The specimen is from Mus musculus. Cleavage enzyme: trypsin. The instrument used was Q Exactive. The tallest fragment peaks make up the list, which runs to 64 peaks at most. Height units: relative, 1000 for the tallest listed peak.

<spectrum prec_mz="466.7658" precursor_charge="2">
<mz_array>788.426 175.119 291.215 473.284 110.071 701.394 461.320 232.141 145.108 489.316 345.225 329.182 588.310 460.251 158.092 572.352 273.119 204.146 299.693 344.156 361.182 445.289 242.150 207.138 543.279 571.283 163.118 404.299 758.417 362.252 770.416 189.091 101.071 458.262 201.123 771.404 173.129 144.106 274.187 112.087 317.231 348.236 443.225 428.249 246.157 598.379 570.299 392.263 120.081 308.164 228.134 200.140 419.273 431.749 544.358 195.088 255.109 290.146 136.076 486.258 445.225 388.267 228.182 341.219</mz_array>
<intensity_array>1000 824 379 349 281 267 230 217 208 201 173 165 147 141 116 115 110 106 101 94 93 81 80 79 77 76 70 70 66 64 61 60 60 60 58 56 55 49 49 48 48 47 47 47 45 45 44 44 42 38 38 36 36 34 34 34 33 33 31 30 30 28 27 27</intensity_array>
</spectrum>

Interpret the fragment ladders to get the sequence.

Precursor: m/z 466.7658; charge: 2+; neutral mass: 931.517 Da.

The y series goes from the C-terminus, and its starting value is water plus a proton (19.018):
y1 175.119: +156.101 = R
y2 290.146: +115.027 = D
y3 361.182: +71.036 = A
y4 460.251: +99.069 = V
y5 588.310: +128.059 = Q
y6 701.394: +113.084 = L/I
Taking the last y ion from MH+ leaves 231.13 = S with the terminal +144.10

The b series is read from the N-terminus and starts from a proton (1.007):
b1 232.141: +231.134 = S with the terminal +144.10
b2 345.225: +113.084 = L/I
b3 473.284: +128.059 = Q
b4 572.352: +99.068 = V
b ion 758.417: +186.065 = tentatively W, or A + D, or E + G, order unknown
Delta (MH+ - H2O - last b): 156.10 = R

(+144.10)-SLQVADR, calculated mass 931.521 Da, is the peptide that was matched. Caveat: nothing in these steps tells L from I.

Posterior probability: 99%
Annotation:
101.071 immonium Q
112.087 immonium R-NH3
145.108 tag ion
158.092 y1-NH3
175.119 y1
200.140 QV-CO internal
204.146 a1
228.134 QV internal
232.141 b1
242.150 LQ internal
273.119 y2-NH3
290.146 y2
317.231 a2
341.219 LQV internal
344.156 y3-NH3
345.225 b2
361.182 y3
443.225 y4-NH3
445.289 a3
460.251 y4
473.284 b3
544.358 a4
570.299 y5-H2O
571.283 y5-NH3
572.352 b4
588.310 y5
701.394 y6
758.417 b6